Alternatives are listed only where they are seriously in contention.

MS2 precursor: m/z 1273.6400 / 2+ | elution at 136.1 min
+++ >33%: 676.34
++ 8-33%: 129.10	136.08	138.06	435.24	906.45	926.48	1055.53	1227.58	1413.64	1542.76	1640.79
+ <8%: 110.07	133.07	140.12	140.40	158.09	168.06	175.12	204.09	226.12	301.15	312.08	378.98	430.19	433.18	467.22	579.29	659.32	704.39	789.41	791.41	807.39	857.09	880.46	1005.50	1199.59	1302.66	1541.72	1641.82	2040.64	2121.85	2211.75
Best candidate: DKGEYTLVVKWGDEHIPGSPYR, probability 99%
Mods: none
Theoretical neutral mass: 2545.2601 Da
Error: +2.1 ppm
Bonds covered: 14 of 21
Peaks accounted for: 110.07 -> immonium H | 136.08 -> immonium Y | 158.09 -> y1-NH3+ | 175.12 -> y1+ | 226.12 -> b2-H2O+ | 301.15 -> b3+ | 430.19 -> b4+ | 435.24 -> y3+ | 579.29 -> y5+ | 659.32 -> y6-NH3+ | 676.34 -> y6+ | 789.41 -> y7+ | 807.39 -> b7+ | 906.45 -> b8+ | 926.48 -> y8+ | 1055.53 -> y9+ | 1227.58 -> y11+ | 1302.66 -> b11-NH3+ | 1413.64 -> y12+ | 1541.72 -> y13+ | 1640.79 -> y14+

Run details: The sample under study is from Homo sapiens. Sample details: material: fibroblast cells; treatment: interleukin 1-beta; extract: nuclear protein fraction; method: data-dependent LC-MS/MS, Q Exactive, label-free. Proteins were digested with trypsin. The peptide ions were fragmented by HCD.